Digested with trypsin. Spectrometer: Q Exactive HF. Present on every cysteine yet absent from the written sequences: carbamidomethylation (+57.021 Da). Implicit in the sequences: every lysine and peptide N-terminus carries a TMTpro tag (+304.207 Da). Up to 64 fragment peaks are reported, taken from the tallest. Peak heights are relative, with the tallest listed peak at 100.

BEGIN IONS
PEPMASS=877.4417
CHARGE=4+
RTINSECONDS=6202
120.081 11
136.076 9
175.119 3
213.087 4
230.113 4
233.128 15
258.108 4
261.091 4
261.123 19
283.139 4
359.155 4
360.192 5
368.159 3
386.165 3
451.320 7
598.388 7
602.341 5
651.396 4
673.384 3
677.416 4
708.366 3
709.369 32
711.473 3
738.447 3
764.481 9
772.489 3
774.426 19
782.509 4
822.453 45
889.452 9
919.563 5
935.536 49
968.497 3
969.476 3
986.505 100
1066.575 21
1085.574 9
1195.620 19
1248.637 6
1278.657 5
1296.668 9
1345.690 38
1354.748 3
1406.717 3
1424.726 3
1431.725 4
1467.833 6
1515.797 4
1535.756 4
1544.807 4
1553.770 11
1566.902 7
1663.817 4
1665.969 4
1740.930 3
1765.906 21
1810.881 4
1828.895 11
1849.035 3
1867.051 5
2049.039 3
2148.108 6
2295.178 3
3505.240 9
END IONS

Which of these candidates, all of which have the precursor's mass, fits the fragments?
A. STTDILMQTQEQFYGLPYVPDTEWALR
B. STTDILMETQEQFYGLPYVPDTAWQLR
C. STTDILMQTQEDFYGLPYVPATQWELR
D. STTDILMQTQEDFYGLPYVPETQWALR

B, which is STTDILMETQEQFYGLPYVPDTAWQLR.

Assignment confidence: confident, 99%
Explained peaks: 175.12 is y1+, 602.34 is y4+, 673.38 is y5+, 774.43 is y6+, 889.45 is y7+, 986.51 is y8+, 1085.57 is y9+, 1248.64 is y10+, 1345.69 is y11+, 1515.80 is y13+, 709.37 is b4+, 822.45 is b5+, 935.54 is b6+, 1066.58 is b7+, 1195.62 is b8+, 1296.67 is b9+, 1424.73 is b10+, 1553.77 is b11+, 1828.90 is b13+, 968.50 is y8-H2O+, 969.48 is y8-NH3+, 1278.66 is b9-H2O+, 1406.72 is b10-H2O+, 1535.76 is b11-H2O+, 1663.82 is b12-H2O+, 1810.88 is b13-H2O+, 213.09 is PD internal, 230.11 is TQ internal, 233.13 is PY-CO internal, 258.11 is QE internal, 261.09 is ME internal, 261.12 is PY internal, 359.16 is ETQ internal, 360.19 is PYV internal, 368.16 is FYG internal, 386.17 is QEQ internal, 120.08 is imm. F, 136.08 is imm. Y